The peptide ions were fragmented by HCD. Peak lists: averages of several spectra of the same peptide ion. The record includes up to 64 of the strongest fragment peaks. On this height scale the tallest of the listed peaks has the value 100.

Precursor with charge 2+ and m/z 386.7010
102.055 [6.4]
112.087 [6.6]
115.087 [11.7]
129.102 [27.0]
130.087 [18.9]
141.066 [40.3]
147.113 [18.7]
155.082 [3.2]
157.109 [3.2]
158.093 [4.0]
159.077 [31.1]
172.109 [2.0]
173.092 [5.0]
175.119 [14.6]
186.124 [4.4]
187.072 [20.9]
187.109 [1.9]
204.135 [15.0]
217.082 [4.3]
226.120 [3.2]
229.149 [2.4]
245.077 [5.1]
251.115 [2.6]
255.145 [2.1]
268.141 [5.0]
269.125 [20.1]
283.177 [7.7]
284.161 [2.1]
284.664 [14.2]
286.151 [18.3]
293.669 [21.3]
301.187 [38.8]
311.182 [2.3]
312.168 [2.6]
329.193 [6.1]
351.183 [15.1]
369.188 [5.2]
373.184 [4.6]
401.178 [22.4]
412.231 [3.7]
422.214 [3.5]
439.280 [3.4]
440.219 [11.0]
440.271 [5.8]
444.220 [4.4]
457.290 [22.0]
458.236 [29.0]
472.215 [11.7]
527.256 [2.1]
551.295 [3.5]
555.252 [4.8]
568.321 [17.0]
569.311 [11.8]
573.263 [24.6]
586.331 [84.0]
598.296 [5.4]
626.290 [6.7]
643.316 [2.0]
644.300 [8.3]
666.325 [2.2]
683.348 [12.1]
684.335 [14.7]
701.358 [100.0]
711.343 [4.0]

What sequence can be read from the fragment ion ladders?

A precursor at m/z 386.7010 with charge 2+ means a neutral mass of 771.387 Da.

With water plus a proton (19.018) as the starting point, the y ladder from the C-terminus reads:
y1 147.113: +128.095 = K
y2 204.135: +57.022 = G
y3 301.187: +97.052 = P
y4 457.290: +156.103 = R
y5 586.331: +129.041 = E
y6 701.358: +115.027 = D
Remainder from the last y ion to MH+: 71.04 = A

b series, N-terminal end first, starting from the mass of a proton (1.007):
b? 187.072: +186.065 = tentatively W, or A + D, or E + G, order unknown
b? 472.215: +285.143 = tentatively E + R, or V + W, order unknown
b? 626.290: +154.075 = tentatively G + P, order unknown
From the last b ion to the whole peptide (MH+, less water): 128.09 = K

Match: ADERPGK, calculated mass 771.388 Da.

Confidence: confident
Marked peaks:
* 102.055 = imm(E)
* 112.087 = imm(R-NH3)
* 129.102 = y1-H2O
* 130.087 = y1-NH3
* 147.113 = y1
* 155.082 = PG internal
* 159.077 = a2
* 186.124 = y2-H2O
* 187.072 = b2
* 187.109 = y2-NH3
* 204.135 = y2
* 217.082 = DE-CO internal
* 229.149 = y4++
* 245.077 = DE internal
* 268.141 = ER-H2O internal
* 283.177 = y3-H2O
* 284.161 = y3-NH3
* 284.664 = y5-H2O++
* 286.151 = ER internal
* 293.669 = y5++
* 301.187 = y3
* 311.182 = RPG internal
* 351.183 = y6++
* 401.178 = DER internal
* 439.280 = y4-H2O
* 440.219 = ERPG internal
* 444.220 = a4
* 457.290 = y4
* 472.215 = b4
* 568.321 = y5-H2O
* 586.331 = y5
* 598.296 = a6
* 626.290 = b6
* 683.348 = y6-H2O
* 684.335 = y6-NH3
* 701.358 = y6